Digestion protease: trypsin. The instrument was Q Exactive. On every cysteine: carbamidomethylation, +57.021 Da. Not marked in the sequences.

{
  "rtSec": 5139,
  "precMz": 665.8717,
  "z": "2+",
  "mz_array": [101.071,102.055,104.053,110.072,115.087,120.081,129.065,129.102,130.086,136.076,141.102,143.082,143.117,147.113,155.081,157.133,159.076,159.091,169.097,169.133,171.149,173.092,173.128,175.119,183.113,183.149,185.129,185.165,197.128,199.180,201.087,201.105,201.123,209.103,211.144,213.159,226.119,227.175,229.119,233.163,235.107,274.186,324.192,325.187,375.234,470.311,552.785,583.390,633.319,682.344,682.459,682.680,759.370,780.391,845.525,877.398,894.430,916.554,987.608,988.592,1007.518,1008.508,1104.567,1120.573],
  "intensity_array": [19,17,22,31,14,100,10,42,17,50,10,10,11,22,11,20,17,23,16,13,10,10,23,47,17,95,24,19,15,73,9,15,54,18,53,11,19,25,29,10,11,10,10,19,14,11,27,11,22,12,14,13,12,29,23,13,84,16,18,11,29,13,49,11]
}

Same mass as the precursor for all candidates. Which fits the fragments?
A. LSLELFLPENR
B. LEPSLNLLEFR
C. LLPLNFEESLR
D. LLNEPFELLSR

LLPLNFEESLR, option C. How many b and y ions does each candidate match? 2 for A, 1 for B, 9 for C and 5 for D.

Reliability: confident, 99%
What each peak is:
120.081 immonium F
894.430 y7
199.180 a2
1104.567 y9
175.119 y1
1007.518 y8
780.391 y6
552.785 y9(2+)
227.175 b2
633.319 y5
325.187 PLN internal
102.055 immonium E
375.234 y3
877.398 y7-NH3